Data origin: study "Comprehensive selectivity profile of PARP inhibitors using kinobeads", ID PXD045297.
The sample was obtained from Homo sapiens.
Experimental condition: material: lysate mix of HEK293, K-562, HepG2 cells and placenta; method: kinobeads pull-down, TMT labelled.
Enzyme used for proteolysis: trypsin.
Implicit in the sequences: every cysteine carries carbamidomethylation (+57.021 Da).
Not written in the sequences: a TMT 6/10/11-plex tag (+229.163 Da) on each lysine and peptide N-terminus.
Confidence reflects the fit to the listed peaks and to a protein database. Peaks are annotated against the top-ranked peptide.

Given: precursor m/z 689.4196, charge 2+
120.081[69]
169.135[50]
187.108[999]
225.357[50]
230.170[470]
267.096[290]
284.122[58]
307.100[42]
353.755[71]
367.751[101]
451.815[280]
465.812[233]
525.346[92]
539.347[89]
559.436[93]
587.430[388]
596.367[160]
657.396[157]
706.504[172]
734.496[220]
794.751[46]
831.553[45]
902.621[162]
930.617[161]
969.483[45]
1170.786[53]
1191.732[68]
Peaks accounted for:
- 187.108: y2
- 587.430: b1
- 734.496: b2
- 831.553: b3
- 930.617: b4
- 465.812: b4++
- 539.347: b5++
- 1191.732: b6
- 596.367: b6++
- 284.122: y3-NH3
- 559.436: a1
- 706.504: a2
- 902.621: a4
- 120.081: imm. F
- 230.170: cleaved tag
Possible peptides:
* KFPVFNPA, firm, 99%
Modified residues: only the fixed ones
Elemental formula: C62[13C]8H106N12[15N]2O14
Calculated mass: 1376.8222 Da
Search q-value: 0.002
From protein: Aldehyde dehydrogenase 1A1 (ALDH1A1, P00352)
Observed mass: 1376.825 Da
Specificity: one end was not made by the enzyme
Order not shown by the fragments: P7-A8